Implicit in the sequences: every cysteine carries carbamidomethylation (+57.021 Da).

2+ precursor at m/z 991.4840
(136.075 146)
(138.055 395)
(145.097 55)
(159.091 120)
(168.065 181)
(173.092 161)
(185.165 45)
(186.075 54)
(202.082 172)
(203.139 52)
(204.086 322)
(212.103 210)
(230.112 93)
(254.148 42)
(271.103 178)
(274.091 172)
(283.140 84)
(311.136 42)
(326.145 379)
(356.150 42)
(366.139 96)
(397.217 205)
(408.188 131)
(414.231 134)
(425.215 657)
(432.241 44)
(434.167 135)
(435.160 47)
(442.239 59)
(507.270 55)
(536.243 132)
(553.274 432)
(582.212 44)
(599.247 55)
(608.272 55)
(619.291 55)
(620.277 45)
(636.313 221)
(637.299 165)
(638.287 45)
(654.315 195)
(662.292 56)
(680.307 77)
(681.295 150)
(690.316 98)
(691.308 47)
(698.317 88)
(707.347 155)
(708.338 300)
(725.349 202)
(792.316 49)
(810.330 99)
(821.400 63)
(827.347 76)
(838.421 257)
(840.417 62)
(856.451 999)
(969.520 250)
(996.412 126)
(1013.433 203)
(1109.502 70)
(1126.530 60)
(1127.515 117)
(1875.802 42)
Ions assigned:
Y immonium	136.075
W immonium	159.091
b2	202.082
y2	203.139
b3-H2O	271.103
internal PNN	326.145
y4-H2O	414.231
internal PNNV	425.215
y4	432.241
b4-H2O	434.167
internal PNNVQ	553.274
b5-NH3	582.212
b5	599.247
b6-H2O	680.307
b6-NH3	681.295
b6	698.317
b7-NH3	810.330
b7	827.347
y8	856.451
y9	969.520
b8-NH3	996.412
b8	1013.433
b9-NH3	1109.502
b9	1126.530
Top hit: NSSYFVEWIPNNVQTAL, almost certain
Elemental formula: C91H132N22O28
Monoisotopic mass: 1980.9581 Da
Backbone bonds with an ion: 8 of 16
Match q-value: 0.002
Observed mass: 1980.953 Da
Specificity: one end was not made by the enzyme

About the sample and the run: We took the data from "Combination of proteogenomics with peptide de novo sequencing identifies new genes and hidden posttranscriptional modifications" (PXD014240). The sample was taken from Sordaria macrospora. Sample conditions: strain: R19027 (wild type); genotype: wild type; genome: PRJNA391581; material: mycelium; time: 7 days; medium: BMM liquid medium; method: trypsin digestion, pH 8. Digestion of the proteins employed trypsin.